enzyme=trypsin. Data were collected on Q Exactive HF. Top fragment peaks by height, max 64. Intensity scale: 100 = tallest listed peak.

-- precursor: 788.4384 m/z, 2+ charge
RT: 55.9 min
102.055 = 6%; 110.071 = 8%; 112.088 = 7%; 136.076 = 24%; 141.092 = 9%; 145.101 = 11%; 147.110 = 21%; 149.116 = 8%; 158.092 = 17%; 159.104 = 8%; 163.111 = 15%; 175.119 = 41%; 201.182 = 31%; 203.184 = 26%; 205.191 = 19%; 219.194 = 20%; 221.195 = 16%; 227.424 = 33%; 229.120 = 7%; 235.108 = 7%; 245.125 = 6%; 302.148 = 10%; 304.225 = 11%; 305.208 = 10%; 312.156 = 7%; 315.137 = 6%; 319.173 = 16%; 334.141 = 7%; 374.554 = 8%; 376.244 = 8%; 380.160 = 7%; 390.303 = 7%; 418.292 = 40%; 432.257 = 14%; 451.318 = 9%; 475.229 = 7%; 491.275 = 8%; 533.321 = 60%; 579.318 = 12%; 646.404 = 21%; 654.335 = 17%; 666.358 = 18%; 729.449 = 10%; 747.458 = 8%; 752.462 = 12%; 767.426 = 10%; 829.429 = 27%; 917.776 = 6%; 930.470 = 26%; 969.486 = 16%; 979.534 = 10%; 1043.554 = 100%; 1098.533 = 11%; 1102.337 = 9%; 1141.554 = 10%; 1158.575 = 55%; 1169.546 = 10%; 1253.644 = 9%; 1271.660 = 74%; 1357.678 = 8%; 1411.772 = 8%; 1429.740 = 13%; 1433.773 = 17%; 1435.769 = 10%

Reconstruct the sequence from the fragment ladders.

With a charge of 2+, the precursor at m/z 788.4384 amounts to 1574.862 Da as a neutral molecule.

y ladder, starting at 19.018 for water plus a proton, read from the C-terminus:
y1 175.119: +156.101 = R
y3 319.173: +144.054 = a gap consistent with G + S
y4 432.257: +113.084 = L/I
y5 579.318: +147.061 = F
y6 666.358: +87.040 = S
y7 829.429: +163.071 = Y
y8 930.470: +101.041 = T
y9 1043.554: +113.084 = L/I
y10 1158.575: +115.021 = D
Gap between the last y ion and the whole peptide (MH+): 417.29 = L/I with the terminal +304.21

From a start of one proton (1.007), the b ions read from the N-terminal end:
b1 418.292: +417.285 = L/I with the terminal +304.21
b2 533.321: +115.029 = D
b3 646.404: +113.083 = L/I
b4 747.458: +101.054 = T

Result: [iTRAQ8plex]-LDLTYSFL[gap 144.054]R, incomplete where a mass is shown. L stands for leucine or isoleucine, which have the same mass.

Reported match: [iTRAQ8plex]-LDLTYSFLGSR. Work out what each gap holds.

GS weighs 144.053, for the gap of 144.054.
Whole peptide: calculated 1574.861 Da, measured 1574.862.

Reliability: 99%
Fragment ions: imm(R-NH3) at 112.088, imm(Y) at 136.076, y1-NH3+ at 158.092, y1+ at 175.119, internal DL at 229.120, internal SF at 235.108, y2-NH3+ at 245.125, y3-NH3+ at 302.148, y3+ at 319.173, a1+ at 390.303, b1+ at 418.292, y4+ at 432.257, b2+ at 533.321, y5+ at 579.318, b3+ at 646.404, y6+ at 666.358, b4-H2O+ at 729.449, b4+ at 747.458, y7+ at 829.429, y8+ at 930.470, b6-H2O+ at 979.534, y9+ at 1043.554, y10-NH3+ at 1141.554, y10+ at 1158.575